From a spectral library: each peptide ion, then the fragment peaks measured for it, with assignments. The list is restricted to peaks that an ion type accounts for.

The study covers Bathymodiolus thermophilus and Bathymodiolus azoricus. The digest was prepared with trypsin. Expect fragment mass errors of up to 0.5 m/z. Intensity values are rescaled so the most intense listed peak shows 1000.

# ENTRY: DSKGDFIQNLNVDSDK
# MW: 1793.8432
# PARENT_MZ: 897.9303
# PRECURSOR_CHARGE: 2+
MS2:
349.3   90 "y3", 464.3   110 "y4", 503.3   174 "b5 or b9++", 650.4   61 "b6", 797.1   356 "y14++", 840.5   1000 "y15++", 889.3   521 "p-H2O++", 1032.4   203 "y9", 1145.5   150 "y10", 1292.5   326 "y11"
1293.6   84 "y11 isotope", 1331.5   150 "b12", 1332.7   88 "b12 isotope", 1446.8   177 "b13", 1447.7   161 "b13 isotope", 1464.6   211 "y13", 1648.8   73 "b15"
ID confidence: very high

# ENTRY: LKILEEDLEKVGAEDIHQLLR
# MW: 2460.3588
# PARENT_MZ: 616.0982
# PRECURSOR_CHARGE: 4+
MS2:
242.2   45 "b2", 333.9   97 "y5++", 390.5   383 "y6++", 529.5   97 "y4", 530.6   30 "y4 isotope", 541.3   89 "y14+++", 576.5   100 "y10++", 597.6   31 "b5", 656.1   27 "b11++", 665.7   113 "y17+++"
690.3   29 "y12++", 703.5   368 "y18+++", 720.2   24 "b13++", 741.2   1000 "y19+++", 779.6   25 "y6", 842.2   548 "b15++", 868.6   25 "y15++", 997.7   54 "y17++"
ID confidence: very high